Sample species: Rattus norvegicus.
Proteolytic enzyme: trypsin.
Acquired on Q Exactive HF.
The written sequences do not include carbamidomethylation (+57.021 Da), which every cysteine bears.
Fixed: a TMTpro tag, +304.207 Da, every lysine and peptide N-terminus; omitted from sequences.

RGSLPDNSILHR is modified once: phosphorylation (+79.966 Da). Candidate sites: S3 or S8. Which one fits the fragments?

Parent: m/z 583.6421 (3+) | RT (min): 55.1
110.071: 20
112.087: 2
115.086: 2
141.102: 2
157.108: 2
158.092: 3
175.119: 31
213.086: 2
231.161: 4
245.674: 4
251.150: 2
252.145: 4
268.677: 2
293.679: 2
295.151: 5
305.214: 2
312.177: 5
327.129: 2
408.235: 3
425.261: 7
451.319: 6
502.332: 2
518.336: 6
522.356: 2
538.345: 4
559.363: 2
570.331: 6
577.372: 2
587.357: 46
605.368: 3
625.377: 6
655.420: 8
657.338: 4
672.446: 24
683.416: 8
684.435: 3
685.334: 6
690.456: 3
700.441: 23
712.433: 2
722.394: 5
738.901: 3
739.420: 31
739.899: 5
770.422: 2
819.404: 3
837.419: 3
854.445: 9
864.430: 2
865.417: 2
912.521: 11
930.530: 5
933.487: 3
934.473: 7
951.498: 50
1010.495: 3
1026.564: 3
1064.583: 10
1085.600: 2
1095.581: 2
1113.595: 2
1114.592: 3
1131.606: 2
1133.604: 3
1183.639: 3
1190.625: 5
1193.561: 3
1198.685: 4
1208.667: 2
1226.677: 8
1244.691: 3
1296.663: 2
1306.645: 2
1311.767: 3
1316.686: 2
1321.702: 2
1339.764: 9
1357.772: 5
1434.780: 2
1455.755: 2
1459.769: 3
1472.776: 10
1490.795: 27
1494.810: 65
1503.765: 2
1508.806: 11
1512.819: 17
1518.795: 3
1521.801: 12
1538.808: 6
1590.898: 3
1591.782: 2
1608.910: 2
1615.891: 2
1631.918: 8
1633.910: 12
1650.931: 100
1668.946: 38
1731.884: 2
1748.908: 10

The modification must be on S3, not on S8, to fit y_6 at 739.420, y_8 at 951.498 and y_9 at 1064.583. The residue carrying it is S3: RGS(+79.97)LPDNSILHR.

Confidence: high
Labelled peaks:
Imm-H 110.071
Imm-R-NH3 112.087
y_1-H2O 157.108
y_1-NH3 158.092
y_1 175.119
internal-PD 213.086
b_1^2+ 231.161
internal-LH 251.150
y_2-NH3 295.151
intact tag 305.214
y_2 312.177
internal-PDN 327.129
y_3-NH3 408.235
y_3 425.261
b_2 518.336
y_4 538.345
b_3-H3PO4 587.357
y_5 625.377
a_3 657.338
b_3 685.334
b_4-H3PO4 700.441
y_6-NH3 722.394
y_6 739.420
y_7-NH3 837.419
y_7 854.445
b_6-H3PO4 912.521
y_8-H2O 933.487
y_8-NH3 934.473
y_8 951.498
b_6 1010.495
b_7-H3PO4 1026.564
y_9 1064.583
b_8-H3PO4 1113.595
y_10-H3PO4 1133.604
y_11-H3PO4 1190.625
b_8-H2O 1193.561
b_9-H3PO4 1226.677
b_9-H2O 1306.645
b_10-H3PO4 1339.764
precursor 1748.908